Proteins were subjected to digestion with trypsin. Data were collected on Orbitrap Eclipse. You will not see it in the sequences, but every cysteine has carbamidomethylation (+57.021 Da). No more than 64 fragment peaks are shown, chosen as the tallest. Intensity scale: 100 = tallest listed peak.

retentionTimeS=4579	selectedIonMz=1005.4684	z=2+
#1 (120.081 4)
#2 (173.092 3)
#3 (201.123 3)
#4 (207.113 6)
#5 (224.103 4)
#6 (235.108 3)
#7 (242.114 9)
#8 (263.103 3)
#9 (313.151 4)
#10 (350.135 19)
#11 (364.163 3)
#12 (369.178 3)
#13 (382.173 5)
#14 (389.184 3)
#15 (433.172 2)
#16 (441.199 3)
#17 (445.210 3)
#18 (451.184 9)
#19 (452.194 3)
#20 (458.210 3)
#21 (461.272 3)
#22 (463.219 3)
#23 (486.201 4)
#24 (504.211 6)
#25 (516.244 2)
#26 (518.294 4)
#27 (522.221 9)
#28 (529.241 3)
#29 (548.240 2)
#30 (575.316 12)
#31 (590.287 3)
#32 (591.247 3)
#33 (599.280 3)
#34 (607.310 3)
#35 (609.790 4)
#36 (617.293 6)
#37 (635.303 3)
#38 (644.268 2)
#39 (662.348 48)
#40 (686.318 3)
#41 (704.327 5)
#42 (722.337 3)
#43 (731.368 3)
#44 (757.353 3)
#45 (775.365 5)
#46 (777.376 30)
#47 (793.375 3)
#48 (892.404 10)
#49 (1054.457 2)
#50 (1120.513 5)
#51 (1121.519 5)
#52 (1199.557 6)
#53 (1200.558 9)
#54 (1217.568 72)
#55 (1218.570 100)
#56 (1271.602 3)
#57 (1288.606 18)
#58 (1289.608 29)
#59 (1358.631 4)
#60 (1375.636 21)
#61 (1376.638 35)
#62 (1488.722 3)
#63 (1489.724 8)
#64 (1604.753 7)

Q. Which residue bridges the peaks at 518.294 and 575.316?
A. Observed difference: 57.022. Matching residue: glycine (G). Residue mass: 57.021.

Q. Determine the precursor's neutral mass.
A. The neutral mass is 2008.922 Da, from (m/z − 1.00728) × 2.

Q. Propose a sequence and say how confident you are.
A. ATSFDLSAPDLDN[Deamidated]SGGGGSIK - 0.98

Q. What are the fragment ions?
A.
461.272  y5
518.294  y6 +G
575.316  y7 +G
662.348  y8 +S
777.376  y9 +N[Deamidated]
892.404  y10 +D
1120.513  y12 +DL
1217.568  y13 +P
1288.606  y14 +A
1375.636  y15 +S
1488.722  y16 +L
173.092  b2 +AT
522.221  b5 +SFD
635.303  b6 +L
722.337  b7 +S
793.375  b8 +A
1199.557  y13-H2O
242.114  b3-H2O
389.184  b4-H2O
504.211  b5-H2O
617.293  b6-H2O
704.327  b7-H2O
775.365  b8-H2O
607.310  a6
201.123  int. LS
207.113  int. SF-CO
235.108  int. SF
263.103  int. FD
350.135  int. SFD
441.199  int. PDLD
451.184  int. TSFD
463.219  int. SFDL
120.081  imm F
1121.519  y12 isotope
1200.558  y13-H2O isotope
1218.570  y13 isotope
1376.638  y15 isotope